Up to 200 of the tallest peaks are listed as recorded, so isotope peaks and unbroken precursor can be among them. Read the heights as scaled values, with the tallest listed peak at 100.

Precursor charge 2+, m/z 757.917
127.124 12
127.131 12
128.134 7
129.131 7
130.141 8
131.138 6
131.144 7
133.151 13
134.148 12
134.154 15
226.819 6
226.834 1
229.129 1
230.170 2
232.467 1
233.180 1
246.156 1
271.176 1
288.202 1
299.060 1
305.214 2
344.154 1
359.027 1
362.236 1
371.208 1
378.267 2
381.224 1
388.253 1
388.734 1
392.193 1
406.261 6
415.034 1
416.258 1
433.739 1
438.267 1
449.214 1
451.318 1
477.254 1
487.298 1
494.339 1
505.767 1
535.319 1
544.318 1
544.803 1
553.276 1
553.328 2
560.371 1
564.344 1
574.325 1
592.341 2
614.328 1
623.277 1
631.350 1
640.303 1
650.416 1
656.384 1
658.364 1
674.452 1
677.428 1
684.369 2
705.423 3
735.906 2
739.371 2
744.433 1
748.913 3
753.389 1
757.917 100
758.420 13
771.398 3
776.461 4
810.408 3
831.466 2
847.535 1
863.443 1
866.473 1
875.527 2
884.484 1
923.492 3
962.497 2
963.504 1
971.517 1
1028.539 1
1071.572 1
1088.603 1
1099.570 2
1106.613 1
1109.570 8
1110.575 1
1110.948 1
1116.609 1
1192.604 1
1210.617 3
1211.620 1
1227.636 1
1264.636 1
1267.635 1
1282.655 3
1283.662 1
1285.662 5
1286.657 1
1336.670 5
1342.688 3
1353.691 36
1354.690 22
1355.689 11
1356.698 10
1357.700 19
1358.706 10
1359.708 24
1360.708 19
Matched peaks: y2 +IR 288.202; y3 +Q 416.258; y4 +A 487.298; y5 +G 544.318; y6 +S 631.350; y7 +I 744.433; y8 +S 831.466; y9 +M 962.497; y10 +F 1109.570; b1 +[TMTpro]-T 406.261; b2 +F 553.328; b3 +M 684.369; b4 +S 771.398; b5 +I 884.484; b6 +S 971.517; b7 +G 1028.539; b8 +A 1099.570; b9 +Q 1227.636; y2-NH3 271.176; y6-NH3 614.328; b2-H2O 535.319; b4-H2O 753.389; b5-H2O 866.473; b9-NH3 1210.617; a1 378.267; a8 1071.572; parent-H2O++ 748.913; parent++ 757.917; internal SGAQ 344.154; cleaved tag 305.214; tag reporter 127.124; tag reporter 127.131; tag reporter 128.134; tag reporter 129.131; tag reporter 130.141; tag reporter 131.138; tag reporter 131.144; tag reporter 133.151; tag reporter 134.148; tag reporter 134.154; parent++ iso1 758.420; y9 iso1 963.504; y10 iso1 1110.575; b9-NH3 iso1 1211.620
Call: [TMTpro]-TFMSISGAQIR (99%)
Mods: a TMTpro tag on the N-terminus; Chemical formula: C60[13C]7H112N16[15N]2O19S; Bond coverage: 9 of 10; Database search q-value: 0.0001; Precursor neutral mass: 1513.819 Da; Stretches of unproven order: I10-R11

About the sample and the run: Digestion was done with trypsin. Measured on Orbitrap Fusion Lumos.